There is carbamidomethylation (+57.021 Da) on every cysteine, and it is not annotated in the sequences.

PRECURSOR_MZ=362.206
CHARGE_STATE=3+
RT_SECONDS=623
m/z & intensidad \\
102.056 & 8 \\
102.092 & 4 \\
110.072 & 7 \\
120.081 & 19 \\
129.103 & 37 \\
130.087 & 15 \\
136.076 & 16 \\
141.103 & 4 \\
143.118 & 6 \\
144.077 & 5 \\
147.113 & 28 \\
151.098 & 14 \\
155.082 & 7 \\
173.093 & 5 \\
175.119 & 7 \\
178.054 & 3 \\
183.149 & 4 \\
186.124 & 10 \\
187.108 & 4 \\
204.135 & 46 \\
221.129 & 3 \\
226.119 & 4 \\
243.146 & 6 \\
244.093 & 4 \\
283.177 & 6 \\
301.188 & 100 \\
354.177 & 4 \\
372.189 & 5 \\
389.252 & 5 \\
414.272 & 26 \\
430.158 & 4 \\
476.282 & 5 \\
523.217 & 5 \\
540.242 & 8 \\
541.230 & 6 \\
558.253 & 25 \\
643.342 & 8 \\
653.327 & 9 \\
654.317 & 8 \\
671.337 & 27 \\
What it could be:
1. KNEEGILPGK [99%]
Calculated mass: 1083.5924 Da | Bonds covered: 7 of 9 | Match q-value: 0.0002 | Source protein: Mitochondrial-processing peptidase subunit beta, putative (PF3D7_0933600, Q8I2I2) | Residues: 314-323 | Organism: Plasmodium falciparum
Fragment assignments:
| m/z | ion |
|---|---|
| 102.056 | imm(E) |
| 129.103 | y1-H2O |
| 130.087 | y1-NH3 |
| 147.113 | y1 |
| 151.098 | y3++ |
| 155.082 | PG internal |
| 186.124 | y2-H2O |
| 187.108 | y2-NH3 |
| 204.135 | y2 |
| 226.119 | b2-NH3 |
| 243.146 | b2 |
| 244.093 | NE internal |
| 283.177 | y3-H2O |
| 301.188 | y3 |
| 354.177 | b3-H2O |
| 372.189 | b3 |
| 414.272 | y4 |
| 430.158 | NEEG internal |
| 540.242 | b5-H2O |
| 541.230 | b5-NH3 |
| 558.253 | b5 |
| 643.342 | a6 |
| 653.327 | b6-H2O |
| 654.317 | b6-NH3 |
| 671.337 | b6 |

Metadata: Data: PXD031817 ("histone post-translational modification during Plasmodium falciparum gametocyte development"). Organism(s): Plasmodium falciparum 3D7. Recorded for this sample: strain: 3D7; material: gametocytes; extract: acid-extracted histones, in-gel digest. Peptides were generated by digestion with trypsin. These spectra were measured on Q Exactive Plus.